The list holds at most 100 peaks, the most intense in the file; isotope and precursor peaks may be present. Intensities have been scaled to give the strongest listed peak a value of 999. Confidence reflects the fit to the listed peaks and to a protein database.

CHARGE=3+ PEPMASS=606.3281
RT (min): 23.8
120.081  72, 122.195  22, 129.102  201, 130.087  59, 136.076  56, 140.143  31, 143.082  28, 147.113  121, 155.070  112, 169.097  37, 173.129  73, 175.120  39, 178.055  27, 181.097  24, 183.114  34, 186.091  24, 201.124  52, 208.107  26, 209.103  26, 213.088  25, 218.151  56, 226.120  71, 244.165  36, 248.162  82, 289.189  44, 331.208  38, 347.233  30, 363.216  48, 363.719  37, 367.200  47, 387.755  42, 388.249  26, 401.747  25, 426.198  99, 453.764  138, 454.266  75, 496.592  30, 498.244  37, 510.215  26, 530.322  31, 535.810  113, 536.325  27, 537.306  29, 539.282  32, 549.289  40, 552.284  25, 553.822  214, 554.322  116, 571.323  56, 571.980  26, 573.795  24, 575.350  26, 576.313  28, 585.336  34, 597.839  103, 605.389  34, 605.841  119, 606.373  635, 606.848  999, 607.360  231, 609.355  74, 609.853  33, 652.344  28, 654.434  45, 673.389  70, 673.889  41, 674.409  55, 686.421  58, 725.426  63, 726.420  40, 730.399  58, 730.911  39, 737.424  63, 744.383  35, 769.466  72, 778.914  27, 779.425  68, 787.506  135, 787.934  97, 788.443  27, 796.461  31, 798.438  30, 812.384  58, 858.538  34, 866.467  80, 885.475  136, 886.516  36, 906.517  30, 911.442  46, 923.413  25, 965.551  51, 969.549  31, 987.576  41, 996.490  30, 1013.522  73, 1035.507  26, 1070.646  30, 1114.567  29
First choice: GSVNNGAFK(cam)AQGVQLAAK (prob. 70%); other (prob. 30%)
Neutral mass: 1815.962 Da
Fragment ions: 120.081 -> immonium F; 129.102 -> y1-H2O; 130.087 -> y1-NH3; 147.113 -> y1; 201.124 -> y2-NH3; 218.151 -> y2; 226.120 -> b3-H2O; 289.189 -> y3; 530.322 -> y5; 535.810 -> y10++; 609.355 -> y11++; 609.853 -> y11++ iso1; 673.389 -> y13++; 673.889 -> y13++ iso1; 686.421 -> y7; 730.399 -> y14++; 778.914 -> y15-NH3++; 1070.646 -> y10

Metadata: Digestion protease: trypsin. Peptides were fragmented with HCD and the spectra were recorded on LTQ Orbitrap Elite.